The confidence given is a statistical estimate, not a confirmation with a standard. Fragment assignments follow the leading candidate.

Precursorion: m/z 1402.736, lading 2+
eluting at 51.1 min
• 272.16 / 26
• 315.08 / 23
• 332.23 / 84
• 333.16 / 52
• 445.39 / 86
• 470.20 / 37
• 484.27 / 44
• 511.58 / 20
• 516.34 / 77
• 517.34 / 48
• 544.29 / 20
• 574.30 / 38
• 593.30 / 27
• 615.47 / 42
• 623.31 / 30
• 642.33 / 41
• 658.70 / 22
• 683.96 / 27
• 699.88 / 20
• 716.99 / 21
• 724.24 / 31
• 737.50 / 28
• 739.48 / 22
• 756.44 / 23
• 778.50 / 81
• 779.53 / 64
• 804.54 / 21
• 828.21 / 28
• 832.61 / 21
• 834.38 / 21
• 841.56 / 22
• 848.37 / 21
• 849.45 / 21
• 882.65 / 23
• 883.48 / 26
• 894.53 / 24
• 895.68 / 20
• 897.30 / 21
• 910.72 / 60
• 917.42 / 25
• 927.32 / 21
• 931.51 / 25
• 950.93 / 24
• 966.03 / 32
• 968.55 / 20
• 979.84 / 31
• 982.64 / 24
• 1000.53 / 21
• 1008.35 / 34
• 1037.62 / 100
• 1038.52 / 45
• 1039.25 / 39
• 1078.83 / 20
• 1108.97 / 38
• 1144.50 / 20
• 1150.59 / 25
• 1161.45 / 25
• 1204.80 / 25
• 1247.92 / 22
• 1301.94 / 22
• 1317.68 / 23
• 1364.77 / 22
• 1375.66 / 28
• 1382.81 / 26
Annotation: 332.23 is y3 | 445.39 is y4 | 516.34 is y5 | 615.47 is y6 | 778.50 is y7 | 1037.62 is y9 | 1150.59 is y10 | 272.16 is b3 | 1000.53 is b10 | 642.33 is b7-18 | 756.44 is b8-17 | 982.64 is b10-18 | 1038.52 is y9 isotope
Leading candidate: TAVATDTILNQQGQNVIC(cam)VYVAIGQK, fairly high
PTMs: carbamidomethylation on C18
Formula: C121H202N34O40S
Explained intensity: 32%
Backbone bonds with an ion: 9 of 25
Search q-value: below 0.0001

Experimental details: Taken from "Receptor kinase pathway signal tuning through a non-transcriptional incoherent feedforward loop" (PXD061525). The sample is from Arabidopsis thaliana. The enzyme used for digestion was trypsin. Data acquired on Orbitrap Fusion. Fragment tolerance: 0.5 m/z.